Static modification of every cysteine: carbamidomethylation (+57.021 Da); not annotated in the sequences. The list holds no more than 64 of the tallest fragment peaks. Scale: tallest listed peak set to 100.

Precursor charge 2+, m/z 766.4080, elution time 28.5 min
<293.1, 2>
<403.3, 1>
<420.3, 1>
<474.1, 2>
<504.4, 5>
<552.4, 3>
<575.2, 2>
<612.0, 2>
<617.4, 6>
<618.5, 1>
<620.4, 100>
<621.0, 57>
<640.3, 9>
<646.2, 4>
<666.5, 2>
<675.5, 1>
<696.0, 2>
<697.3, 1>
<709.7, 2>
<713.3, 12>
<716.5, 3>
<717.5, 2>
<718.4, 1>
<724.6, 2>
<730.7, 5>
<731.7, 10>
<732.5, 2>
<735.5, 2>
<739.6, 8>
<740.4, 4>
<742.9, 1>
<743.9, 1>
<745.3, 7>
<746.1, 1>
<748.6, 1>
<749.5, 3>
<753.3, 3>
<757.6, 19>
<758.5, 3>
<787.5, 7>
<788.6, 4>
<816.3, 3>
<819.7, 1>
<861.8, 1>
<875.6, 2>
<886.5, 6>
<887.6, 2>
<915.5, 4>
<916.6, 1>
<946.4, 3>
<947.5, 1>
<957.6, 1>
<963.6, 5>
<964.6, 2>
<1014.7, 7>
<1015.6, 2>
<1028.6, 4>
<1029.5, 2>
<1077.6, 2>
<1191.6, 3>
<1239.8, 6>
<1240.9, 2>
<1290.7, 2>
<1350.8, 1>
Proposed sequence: YEPQGAVAVITIDR (0.99)
Modifications: none
Elemental formula: C68H110N18O22
Error: -1.8 ppm
Intensity explained: 53%
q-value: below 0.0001
Observed mass: 1530.801 Da
Stretches of unproven order: Y1-E2, P3-Q4, G5-A6, T11-R14
Peak identities:
- y4, 504.4
- y5, 617.4
- y5 iso1, 618.5
- y12++, 620.4
- b6, 646.2
- y6, 716.5
- b7, 745.3
- parent-H2O++, 757.6
- y7, 787.5
- y7 iso1, 788.6
- b8, 816.3
- y8, 886.5
- y8 iso1, 887.6
- b9, 915.5
- b9 iso1, 916.6
- y10, 1014.7
- y10 iso1, 1015.6
- b10, 1028.6
- b10 iso1, 1029.5
- y12, 1239.8
- y12 iso1, 1240.9

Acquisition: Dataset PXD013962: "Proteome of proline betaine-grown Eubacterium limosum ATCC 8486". Taxonomy: Eubacterium limosum. Recorded for this sample: strain: ATCC 8486; material: cells; medium: defined medium with 50 mM proline betaine; treatment: growth substrate proline betaine. Digestion was done with trypsin. Instrument: Orbitrap Fusion. Low-resolution MS/MS; allow 0.5 m/z on fragment masses.